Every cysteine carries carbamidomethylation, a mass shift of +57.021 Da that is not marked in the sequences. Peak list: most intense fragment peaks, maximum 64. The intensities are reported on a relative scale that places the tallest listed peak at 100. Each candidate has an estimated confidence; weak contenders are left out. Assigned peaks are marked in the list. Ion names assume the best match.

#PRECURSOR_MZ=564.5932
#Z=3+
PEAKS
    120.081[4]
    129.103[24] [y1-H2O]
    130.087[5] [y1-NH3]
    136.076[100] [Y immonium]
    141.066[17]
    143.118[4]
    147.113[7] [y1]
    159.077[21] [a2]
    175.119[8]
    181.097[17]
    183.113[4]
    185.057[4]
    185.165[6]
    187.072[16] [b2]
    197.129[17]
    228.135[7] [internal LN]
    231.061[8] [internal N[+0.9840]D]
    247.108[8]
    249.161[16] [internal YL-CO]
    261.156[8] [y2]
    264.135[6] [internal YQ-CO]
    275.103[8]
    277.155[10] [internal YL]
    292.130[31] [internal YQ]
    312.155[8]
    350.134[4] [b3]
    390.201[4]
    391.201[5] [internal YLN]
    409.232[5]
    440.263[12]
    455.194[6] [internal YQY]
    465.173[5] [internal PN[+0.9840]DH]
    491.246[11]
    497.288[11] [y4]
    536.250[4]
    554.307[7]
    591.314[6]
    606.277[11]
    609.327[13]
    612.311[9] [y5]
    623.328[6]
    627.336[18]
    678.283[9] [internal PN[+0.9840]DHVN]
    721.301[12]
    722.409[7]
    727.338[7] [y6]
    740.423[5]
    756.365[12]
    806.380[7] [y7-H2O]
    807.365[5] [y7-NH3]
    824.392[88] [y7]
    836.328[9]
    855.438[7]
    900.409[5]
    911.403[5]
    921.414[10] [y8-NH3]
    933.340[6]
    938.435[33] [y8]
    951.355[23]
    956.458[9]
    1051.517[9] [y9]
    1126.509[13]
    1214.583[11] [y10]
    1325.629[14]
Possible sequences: {"GEYQYLNPN[+0.9840]DHVNK": "99%"}
Modified residues: deamidation on N9
Molecular formula: C74H106N20O26
Calculated monoisotopic mass: 1690.7587 Da
Matched intensity: 59%
Precursor neutral mass: 1690.758 Da
Order not fixed by the main ion series: G1-E2, H11-V12

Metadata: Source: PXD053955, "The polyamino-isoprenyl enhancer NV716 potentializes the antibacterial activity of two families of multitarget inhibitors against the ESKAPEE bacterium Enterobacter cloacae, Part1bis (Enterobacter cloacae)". Derived from Enterobacter cloacae. Sample conditions: strain: ATCC 23355; material: cell lysate; extract: streptavidin enrichment of click-labelled proteins. The digest was prepared with trypsin. These spectra were measured on Q Exactive Plus. These are deconvoluted peaks, so an ion of higher charge, the precursor included, can appear at its 1+ m/z.